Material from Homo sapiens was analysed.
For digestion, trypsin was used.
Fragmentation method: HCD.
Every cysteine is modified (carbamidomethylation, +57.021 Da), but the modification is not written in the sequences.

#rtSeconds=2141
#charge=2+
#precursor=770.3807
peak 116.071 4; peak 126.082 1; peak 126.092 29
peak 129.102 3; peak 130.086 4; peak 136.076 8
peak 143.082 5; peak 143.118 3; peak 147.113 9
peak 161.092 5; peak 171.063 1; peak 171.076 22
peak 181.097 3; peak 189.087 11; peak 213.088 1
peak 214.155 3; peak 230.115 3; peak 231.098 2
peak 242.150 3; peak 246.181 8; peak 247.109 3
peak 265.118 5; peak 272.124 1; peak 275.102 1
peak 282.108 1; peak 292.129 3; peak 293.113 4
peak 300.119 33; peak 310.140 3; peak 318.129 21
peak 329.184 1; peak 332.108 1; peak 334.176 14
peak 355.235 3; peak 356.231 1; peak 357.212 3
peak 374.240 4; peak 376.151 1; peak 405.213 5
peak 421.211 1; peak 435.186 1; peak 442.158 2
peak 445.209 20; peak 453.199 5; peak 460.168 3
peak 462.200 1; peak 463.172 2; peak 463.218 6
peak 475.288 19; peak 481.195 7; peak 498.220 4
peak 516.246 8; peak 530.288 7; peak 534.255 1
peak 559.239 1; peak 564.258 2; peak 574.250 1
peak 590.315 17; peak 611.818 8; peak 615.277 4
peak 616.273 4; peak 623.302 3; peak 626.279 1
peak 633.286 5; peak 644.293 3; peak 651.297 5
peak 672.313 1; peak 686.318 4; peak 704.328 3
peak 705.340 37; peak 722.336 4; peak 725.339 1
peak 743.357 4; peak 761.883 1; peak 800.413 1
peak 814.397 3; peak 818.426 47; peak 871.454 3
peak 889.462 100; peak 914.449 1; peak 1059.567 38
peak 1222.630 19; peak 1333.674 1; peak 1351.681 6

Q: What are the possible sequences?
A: STEYK[Acetyl]ALDDTQVK
Posterior probability: 0.99

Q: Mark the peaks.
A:
147.113	y1
246.181	y2
374.240	y3
475.288	y4
590.315	y5
705.340	y6
818.426	y7
889.462	y8
1059.567	y9
530.288	y9^2
1222.630	y10
611.818	y10^2
1351.681	y11
189.087	b2
318.129	b3
481.195	b4
651.297	b5
722.336	b6
129.102	y1-H2O
130.086	y1-NH3
356.231	y3-H2O
357.212	y3-NH3
800.413	y7-H2O
871.454	y8-H2O
1333.674	y11-H2O
171.076	b2-H2O
300.119	b3-H2O
633.286	b5-H2O
704.328	b6-H2O
161.092	a2
453.199	a4
623.302	a5
213.088	int TE-H2O
214.155	int K[Acetyl]A-CO
230.115	int TQ
231.098	int TE
242.150	int K[Acetyl]A
265.118	int EY-CO
275.102	int EY-H2O
293.113	int EY
329.184	int TQV
332.108	int DDT
334.176	int YK[Acetyl]
355.235	int K[Acetyl]AL
405.213	int YK[Acetyl]A
445.209	int EYK[Acetyl]-H2O
460.168	int DDTQ
463.218	int EYK[Acetyl]
534.255	int EYK[Acetyl]A
126.092	immonium K(ac)-NH3
136.076	immonium Y
143.118	immonium K(ac)

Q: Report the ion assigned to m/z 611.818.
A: You are looking at y10^2 at m/z 611.818, which corresponds to the last 10 residues (YKALDDTQVK), charge 2+.

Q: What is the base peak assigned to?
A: The peak at m/z 889.462 comes from y8, that is, the last 8 residues (ALDDTQVK), charge 1+.

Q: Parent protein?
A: UDP-glucose:glycoprotein glucosyltransferase 2 (UGGT2, Q9NYU1), residues 240 to 252.

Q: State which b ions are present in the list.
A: b2, b3, b4, b5 and b6.